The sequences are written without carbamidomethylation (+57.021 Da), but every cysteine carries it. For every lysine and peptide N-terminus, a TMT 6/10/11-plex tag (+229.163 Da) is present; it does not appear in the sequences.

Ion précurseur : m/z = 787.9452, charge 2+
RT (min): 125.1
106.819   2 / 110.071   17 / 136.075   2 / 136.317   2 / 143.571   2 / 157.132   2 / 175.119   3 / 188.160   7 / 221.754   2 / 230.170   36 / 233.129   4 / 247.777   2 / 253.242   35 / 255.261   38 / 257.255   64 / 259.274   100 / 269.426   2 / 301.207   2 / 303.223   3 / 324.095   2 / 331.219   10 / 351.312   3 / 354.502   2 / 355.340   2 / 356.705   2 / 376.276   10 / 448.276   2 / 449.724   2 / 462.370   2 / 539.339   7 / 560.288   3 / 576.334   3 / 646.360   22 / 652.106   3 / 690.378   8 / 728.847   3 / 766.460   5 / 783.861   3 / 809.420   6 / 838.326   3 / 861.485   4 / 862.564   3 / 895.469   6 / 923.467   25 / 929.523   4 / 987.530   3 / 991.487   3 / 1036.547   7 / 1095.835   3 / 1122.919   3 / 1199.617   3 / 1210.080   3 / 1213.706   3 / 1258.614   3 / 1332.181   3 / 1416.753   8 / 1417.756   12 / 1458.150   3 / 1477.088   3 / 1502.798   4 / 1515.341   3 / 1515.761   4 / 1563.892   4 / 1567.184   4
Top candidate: TLSDYNIYK (secure)
Matched intensity: 27%
Cleavages seen: 6 of 8
Protein: Ubiquitin-60s x3 ribosomal protein l40 isoform (AM593_01337, A0A3R5TL50)
Residues: 78-86
Organism: Mytilus galloprovincialis
Assignments:
106.819   2 [?] / 110.071   17 [?] / 136.075   2 [Y immonium] / 136.317   2 [?] / 143.571   2 [?] / 157.132   2 [?] / 175.119   3 [?] / 188.160   7 [?] / 221.754   2 [?] / 230.170   36 [whole tag] / 233.129   4 [?] / 247.777   2 [?] / 253.242   35 [?] / 255.261   38 [?] / 257.255   64 [?] / 259.274   100 [?] / 269.426   2 [?] / 301.207   2 [?] / 303.223   3 [a1] / 324.095   2 [?] / 331.219   10 [b1] / 351.312   3 [?] / 354.502   2 [?] / 355.340   2 [?] / 356.705   2 [?] / 376.276   10 [y1] / 448.276   2 [?] / 449.724   2 [?] / 462.370   2 [?] / 539.339   7 [y2] / 560.288   3 [?] / 576.334   3 [?] / 646.360   22 [b4] / 652.106   3 [?] / 690.378   8 [?] / 728.847   3 [?] / 766.460   5 [y4] / 783.861   3 [?] / 809.420   6 [b5] / 838.326   3 [?] / 861.485   4 [?] / 862.564   3 [?] / 895.469   6 [a6] / 923.467   25 [b6] / 929.523   4 [y5] / 987.530   3 [?] / 991.487   3 [?] / 1036.547   7 [b7] / 1095.835   3 [?] / 1122.919   3 [?] / 1199.617   3 [b8] / 1210.080   3 [?] / 1213.706   3 [?] / 1258.614   3 [?] / 1332.181   3 [?] / 1416.753   8 [?] / 1417.756   12 [?] / 1458.150   3 [?] / 1477.088   3 [?] / 1502.798   4 [?] / 1515.341   3 [?] / 1515.761   4 [?] / 1563.892   4 [?] / 1567.184   4 [?]

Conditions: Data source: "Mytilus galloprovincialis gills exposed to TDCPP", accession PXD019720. In terms of species, the sample is from Mytilus galloprovincialis. Conditions of this sample: run type: fraction series; material: gills; mixed conditions: control, solvent control (acetone) and TDCPP 10 µg/L at 7 and 28 days; extract: high pH reversed-phase peptide fraction; fraction: fraction 5. Proteins were subjected to digestion with trypsin. Instrument of acquisition: LTQ Orbitrap Elite.